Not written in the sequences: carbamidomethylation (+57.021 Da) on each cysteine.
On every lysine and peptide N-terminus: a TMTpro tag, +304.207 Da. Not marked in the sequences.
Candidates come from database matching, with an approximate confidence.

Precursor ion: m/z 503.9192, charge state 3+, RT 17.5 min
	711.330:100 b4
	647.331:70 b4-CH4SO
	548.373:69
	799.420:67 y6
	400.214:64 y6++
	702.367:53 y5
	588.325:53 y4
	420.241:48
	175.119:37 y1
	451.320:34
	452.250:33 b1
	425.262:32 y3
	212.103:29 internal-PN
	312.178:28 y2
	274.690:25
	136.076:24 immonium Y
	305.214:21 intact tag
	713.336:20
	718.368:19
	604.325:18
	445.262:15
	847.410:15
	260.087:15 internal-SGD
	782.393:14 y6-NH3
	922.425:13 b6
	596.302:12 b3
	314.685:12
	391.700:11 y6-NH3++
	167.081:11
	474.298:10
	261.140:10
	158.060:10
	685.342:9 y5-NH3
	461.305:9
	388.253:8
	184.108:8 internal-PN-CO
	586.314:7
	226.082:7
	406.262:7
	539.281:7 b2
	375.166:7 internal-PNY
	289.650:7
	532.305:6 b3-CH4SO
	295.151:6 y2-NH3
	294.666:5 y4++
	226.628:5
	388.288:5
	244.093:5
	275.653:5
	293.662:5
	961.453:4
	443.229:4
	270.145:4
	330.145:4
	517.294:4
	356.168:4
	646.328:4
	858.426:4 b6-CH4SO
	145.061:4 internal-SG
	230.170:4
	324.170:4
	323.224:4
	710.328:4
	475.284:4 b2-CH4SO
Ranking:
  M[Oxidation]SGDPNYLHR (secure)
Intensity explained: 63%
From protein: Serine/threonine-protein phosphatase 2A 65 kDa regulatory subunit A alpha isoform (Ppp2r1a, Q76MZ3)
Location: 489-498
Measured neutral mass: 1508.736 Da
Specificity: one end was not made by the enzyme

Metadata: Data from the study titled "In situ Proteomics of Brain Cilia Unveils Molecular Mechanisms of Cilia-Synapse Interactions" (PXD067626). The material is from Mus musculus. The sample: extract: streptavidin-enriched biotinylated proteins; fraction: fraction 3. The proteins were cleaved with trypsin. Fragmentation | HCD.